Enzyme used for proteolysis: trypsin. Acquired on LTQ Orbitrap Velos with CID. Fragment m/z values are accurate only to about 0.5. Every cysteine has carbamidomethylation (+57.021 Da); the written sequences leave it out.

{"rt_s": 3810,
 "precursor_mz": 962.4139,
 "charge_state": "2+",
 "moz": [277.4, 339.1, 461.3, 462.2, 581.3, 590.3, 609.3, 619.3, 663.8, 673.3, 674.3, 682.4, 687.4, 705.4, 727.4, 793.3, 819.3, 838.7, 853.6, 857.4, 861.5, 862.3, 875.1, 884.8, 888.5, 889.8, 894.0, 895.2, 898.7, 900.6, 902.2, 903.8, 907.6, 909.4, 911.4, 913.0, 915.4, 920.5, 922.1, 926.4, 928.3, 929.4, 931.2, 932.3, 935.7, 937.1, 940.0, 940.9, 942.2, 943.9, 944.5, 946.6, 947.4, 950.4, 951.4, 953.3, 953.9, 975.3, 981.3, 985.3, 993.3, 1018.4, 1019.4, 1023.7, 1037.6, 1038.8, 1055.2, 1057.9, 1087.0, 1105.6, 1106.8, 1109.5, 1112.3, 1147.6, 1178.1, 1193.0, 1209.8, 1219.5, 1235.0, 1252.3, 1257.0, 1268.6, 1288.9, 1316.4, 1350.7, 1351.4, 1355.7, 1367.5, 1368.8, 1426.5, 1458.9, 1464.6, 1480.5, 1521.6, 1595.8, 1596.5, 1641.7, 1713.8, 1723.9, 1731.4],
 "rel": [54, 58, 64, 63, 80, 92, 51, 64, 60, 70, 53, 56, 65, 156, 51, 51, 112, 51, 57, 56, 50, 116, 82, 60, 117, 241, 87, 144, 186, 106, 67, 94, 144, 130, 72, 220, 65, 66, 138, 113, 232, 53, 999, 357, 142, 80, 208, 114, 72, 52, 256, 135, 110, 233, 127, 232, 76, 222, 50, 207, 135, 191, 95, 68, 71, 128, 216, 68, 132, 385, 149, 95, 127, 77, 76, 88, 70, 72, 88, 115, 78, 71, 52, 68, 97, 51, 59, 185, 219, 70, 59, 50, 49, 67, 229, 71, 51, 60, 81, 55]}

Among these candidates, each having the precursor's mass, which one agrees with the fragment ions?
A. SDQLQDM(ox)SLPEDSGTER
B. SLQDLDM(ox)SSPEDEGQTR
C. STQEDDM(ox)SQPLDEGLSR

B fits best. b and y ions matched: 6 for A, 15 for B and 2 for C.

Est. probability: 99%
Identified fragments: y(4) = 461.3, y(5) = 590.3, y(6) = 705.4, y(8) = 931.2, y(9) = 1018.4, y(10) = 1105.6, y(11) = 1252.3, y(12) = 1367.5, y(13) = 1480.5, y(14) = 1595.8, y(15) = 1723.9, y(15)(2+) = 862.3, b(7) = 819.3, b(9) = 993.3, b(11) = 1219.5, y(6)-H2O = 687.4, b(8)-H2O = 888.5, b(9)-H2O = 975.3, b(12)-H2O = 1316.4, p-H2O(2+) = 953.3, y(8) M+1 = 932.3, y(9) M+1 = 1019.4